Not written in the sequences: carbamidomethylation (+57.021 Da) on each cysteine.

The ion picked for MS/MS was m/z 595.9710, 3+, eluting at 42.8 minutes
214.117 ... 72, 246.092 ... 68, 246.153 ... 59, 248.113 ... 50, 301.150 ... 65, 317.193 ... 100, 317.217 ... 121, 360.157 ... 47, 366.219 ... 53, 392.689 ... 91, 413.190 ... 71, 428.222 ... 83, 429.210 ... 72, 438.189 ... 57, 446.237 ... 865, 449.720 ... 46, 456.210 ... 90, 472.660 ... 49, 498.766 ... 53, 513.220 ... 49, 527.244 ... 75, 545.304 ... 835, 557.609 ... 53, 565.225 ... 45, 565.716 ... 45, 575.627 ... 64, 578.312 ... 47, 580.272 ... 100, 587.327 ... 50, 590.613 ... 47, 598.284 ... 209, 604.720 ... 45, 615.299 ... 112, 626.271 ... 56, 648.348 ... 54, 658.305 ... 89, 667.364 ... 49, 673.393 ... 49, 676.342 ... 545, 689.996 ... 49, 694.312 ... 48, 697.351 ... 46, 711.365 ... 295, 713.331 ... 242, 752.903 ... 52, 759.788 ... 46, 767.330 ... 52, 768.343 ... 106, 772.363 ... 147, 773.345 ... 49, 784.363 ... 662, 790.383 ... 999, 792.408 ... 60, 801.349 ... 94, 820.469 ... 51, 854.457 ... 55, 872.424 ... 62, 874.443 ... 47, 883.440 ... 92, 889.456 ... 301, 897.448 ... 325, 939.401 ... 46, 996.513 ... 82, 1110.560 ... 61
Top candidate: WPETQAAIVNMVEAAR 0.99
Modified residues: none
Calculated mass: 1784.8880 Da
Backbone bonds with an ion: 9 of 15
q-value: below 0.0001
Observed mass: 1784.891 Da
Stretches of unproven order: W1-A6, A15-R16
Interpreted peaks:
mz,ion
246.153,y2
317.193,y3
446.237,y4
545.304,y5
676.342,y6
790.383,y7
889.456,y8
713.331,b6
784.363,b7
897.448,b8
996.513,b9
1110.560,b10
428.222,y4-H2O
429.210,y4-NH3
872.424,y8-NH3
767.330,b7-NH3
214.117,int VN
246.092,int NM
301.150,int TQA
360.157,int MVE
456.210,int PETQ
527.244,int PETQA
598.284,int PETQAA

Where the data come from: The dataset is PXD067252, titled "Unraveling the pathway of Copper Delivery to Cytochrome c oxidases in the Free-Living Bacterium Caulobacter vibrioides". The sample originates from Caulobacter vibrioides NA1000. Conditions of this sample: strain: NA1000; material: whole cells. Cleaved with trypsin. Spectrometer: timsTOF Pro.